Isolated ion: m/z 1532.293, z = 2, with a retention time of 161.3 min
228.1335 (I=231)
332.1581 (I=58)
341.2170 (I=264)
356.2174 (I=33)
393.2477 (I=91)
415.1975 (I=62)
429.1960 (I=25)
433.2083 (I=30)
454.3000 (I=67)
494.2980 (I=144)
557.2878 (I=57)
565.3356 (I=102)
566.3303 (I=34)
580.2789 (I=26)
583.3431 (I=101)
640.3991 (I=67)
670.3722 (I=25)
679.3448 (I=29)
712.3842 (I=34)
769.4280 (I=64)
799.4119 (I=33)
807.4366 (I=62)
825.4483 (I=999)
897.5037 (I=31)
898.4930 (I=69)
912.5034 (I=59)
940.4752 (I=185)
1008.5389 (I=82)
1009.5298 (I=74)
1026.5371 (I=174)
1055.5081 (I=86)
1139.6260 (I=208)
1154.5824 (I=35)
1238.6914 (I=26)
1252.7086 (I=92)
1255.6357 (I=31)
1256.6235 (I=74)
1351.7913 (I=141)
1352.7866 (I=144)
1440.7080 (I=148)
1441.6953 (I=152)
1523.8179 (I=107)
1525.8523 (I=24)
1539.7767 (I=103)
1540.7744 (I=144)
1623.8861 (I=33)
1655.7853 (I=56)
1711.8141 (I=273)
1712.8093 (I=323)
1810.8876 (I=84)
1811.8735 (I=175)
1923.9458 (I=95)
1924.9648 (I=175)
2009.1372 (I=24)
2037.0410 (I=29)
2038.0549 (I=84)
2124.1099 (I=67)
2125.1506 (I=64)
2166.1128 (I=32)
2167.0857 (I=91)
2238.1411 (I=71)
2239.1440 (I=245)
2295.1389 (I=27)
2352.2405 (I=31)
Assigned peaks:
393.2477  y3
494.2980  y4
565.3356  y5
825.4483  y7
940.4752  y8
1055.5081  y9
1154.5824  y10
1255.6357  y11
1441.6953  y13
1540.7744  y14
1655.7853  y15
1712.8093  y16
1811.8735  y17
1924.9648  y18
2038.0549  y19
2167.0857  y20
2295.1389  y21
2352.2405  y22
228.1335  b2
341.2170  b3
454.3000  b4
583.3431  b5
712.3842  b6
897.5037  b8
1026.5371  b9
1139.6260  b10
1252.7086  b11
1351.7913  b12
1523.8179  b14
2124.1099  b20
2239.1440  b21
807.4366  y7-H2O
1008.5389  b9-H2O
1009.5298  b9-NH3
332.1581  int(PYA)
356.2174  int(ILE)
429.1960  int(LEEG)
433.2083  int(PYAT)
580.2789  int(PYATF)
679.3448  int(PYATFV)
1352.7866  b12 iso1
Assignment: NIILEEGKEILVGDVGQ(+0.98)TVDDPYATFVK
Probability: 0.60
Also possible: -
Measured neutral mass: 3062.571 Da

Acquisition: Species listed for the study: Macaca mulatta and Rattus norvegicus. Sample details: material: dorsolateral prefrontal cortex; time: 19.5 years of age; age group: aged, low tau phosphorylation; extract: heat-stable fraction, total lysate (unenriched). Cleaved with trypsin. Instrument = Q Exactive.